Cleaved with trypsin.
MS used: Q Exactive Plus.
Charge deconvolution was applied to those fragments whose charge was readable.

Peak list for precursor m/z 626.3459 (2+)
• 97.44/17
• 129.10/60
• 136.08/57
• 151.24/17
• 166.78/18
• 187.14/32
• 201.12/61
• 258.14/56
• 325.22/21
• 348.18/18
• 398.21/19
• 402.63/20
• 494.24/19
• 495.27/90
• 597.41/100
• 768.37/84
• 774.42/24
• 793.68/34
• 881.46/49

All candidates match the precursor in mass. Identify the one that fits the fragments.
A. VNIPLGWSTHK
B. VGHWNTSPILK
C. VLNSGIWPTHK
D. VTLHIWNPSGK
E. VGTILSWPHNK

Candidate E: VGTILSWPHNK. Number of matched b and y ions: 0 for A, 0 for B, 0 for C, 1 for D and 5 for E.

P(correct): 0.99
Fragment assignments: a2 at 129.10; internal-LS at 201.12; b3 at 258.14; y3 at 398.21; y4 at 495.27; y6 at 768.37; y7 at 881.46